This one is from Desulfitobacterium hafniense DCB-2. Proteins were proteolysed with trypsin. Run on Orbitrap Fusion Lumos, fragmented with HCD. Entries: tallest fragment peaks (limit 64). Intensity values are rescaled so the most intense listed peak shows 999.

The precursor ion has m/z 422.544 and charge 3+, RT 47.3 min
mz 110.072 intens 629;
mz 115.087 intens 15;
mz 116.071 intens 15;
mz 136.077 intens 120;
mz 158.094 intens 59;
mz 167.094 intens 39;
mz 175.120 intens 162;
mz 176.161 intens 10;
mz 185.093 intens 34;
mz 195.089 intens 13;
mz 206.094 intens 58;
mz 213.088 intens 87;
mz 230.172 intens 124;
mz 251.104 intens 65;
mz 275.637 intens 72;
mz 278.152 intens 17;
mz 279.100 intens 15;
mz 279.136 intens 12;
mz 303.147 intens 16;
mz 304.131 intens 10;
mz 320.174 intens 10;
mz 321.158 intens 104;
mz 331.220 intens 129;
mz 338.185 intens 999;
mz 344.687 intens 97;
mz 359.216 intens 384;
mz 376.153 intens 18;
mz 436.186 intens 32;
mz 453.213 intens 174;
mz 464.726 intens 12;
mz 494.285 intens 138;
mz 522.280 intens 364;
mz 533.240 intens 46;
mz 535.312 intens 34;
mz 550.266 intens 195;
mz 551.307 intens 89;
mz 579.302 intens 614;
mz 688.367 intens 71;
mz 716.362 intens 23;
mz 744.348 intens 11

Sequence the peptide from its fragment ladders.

Neutral precursor mass: 1264.610 Da, from m/z 422.544 at charge 3+.

y ladder from the C-terminus, baseline water + proton = 19.018:
y1 175.120: +156.102 = R
y2 338.185: +163.065 = Y
y3 453.213: +115.028 = D
y4 550.266: +97.053 = P
y6 744.348: +194.082 = possibly G + H
Remainder from the last y ion to MH+: 521.27 = possibly E + Y, after taking off the terminal +229.16

Reading the b ions from the N-terminus, with a proton (1.007) as the start:
b1 359.216: +358.209 = E with the terminal +229.16
b2 522.280: +163.064 = Y
b3 579.302: +57.022 = G
b4 716.362: +137.060 = H

The peptide comes out as [TMT6plex]-EYGHPDYR, calculated mass 1264.604 Da.

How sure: confident, 99%
Matched peaks:
* 110.072 = immonium H
* 136.077 = immonium Y
* 158.094 = y1-NH3+
* 167.094 = internal GH-CO
* 175.120 = y1+
* 185.093 = internal PD-CO
* 195.089 = internal GH
* 213.088 = internal PD
* 230.172 = whole tag
* 251.104 = internal DY-CO
* 275.637 = y4++
* 279.100 = internal DY
* 320.174 = y2-H2O+
* 321.158 = y2-NH3+
* 331.220 = a1+
* 338.185 = y2+
* 359.216 = b1+
* 376.153 = internal PDY
* 436.186 = y3-NH3+
* 453.213 = y3+
* 464.726 = b6++
* 494.285 = a2+
* 522.280 = b2+
* 533.240 = y4-NH3+
* 550.266 = y4+
* 551.307 = a3+
* 579.302 = b3+
* 688.367 = a4+
* 716.362 = b4+
* 744.348 = y6+